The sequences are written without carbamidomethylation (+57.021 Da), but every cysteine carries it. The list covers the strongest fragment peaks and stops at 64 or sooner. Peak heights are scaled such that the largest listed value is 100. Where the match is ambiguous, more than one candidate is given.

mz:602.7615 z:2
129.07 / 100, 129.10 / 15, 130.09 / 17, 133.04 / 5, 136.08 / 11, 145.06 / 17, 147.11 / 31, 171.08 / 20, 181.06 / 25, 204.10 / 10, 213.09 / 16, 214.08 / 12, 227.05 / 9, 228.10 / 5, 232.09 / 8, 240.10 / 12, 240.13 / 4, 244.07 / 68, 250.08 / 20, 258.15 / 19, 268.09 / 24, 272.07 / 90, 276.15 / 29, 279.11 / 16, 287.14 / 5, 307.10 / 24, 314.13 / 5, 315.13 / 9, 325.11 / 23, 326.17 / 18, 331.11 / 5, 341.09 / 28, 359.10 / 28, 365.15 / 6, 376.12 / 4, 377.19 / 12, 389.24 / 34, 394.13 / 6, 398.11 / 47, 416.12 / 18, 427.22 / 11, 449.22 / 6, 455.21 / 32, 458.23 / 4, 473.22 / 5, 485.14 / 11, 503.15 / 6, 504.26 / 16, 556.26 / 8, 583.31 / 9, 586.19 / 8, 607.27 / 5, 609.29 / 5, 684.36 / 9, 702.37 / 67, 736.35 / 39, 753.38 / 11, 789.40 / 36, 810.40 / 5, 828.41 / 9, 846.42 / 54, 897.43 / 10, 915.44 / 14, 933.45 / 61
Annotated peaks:
ion	m/z
y1-H2O	129.10
y1-NH3	130.09
imm C(cam)	133.04
SG internal	145.06
y1	147.11
PD internal	213.09
SGS-H2O internal	214.08
SGS internal	232.09
a2	244.07
y2-H2O	258.15
b2	272.07
y2	276.15
TPD internal	314.13
PDL internal	326.17
a3	331.11
b3-H2O	341.09
b3	359.10
y3	389.24
b4-H2O	398.11
b4	416.12
TPDL internal	427.22
PDLE internal	455.21
y9-H2O^2	458.23
b5-H2O	485.14
b5	503.15
y4	504.26
y5-H2O	583.31
b6-H2O	586.19
y6-H2O	684.36
y6	702.37
y7	789.40
y8-H2O	828.41
y8	846.42
y9-H2O	915.44
y9	933.45
Possible identities:
1) [Gln->pyro-Glu]-QCSGSTPDLEK (0.99)
Modifications: cyclisation to pyroglutamate on the N-terminus
Calculated monoisotopic mass: 1203.5078 Da
Error: +0.6 ppm
Residues whose order the peaks leave open: Q1-C2, T6-P7

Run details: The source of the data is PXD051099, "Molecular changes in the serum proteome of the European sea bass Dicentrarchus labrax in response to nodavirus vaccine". The sample originates from Dicentrarchus labrax. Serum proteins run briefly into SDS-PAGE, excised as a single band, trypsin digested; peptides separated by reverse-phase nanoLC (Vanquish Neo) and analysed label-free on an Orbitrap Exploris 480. Conditions of this sample: material: blood serum. The digesting enzyme was trypsin. Instrument used: Orbitrap Exploris 480.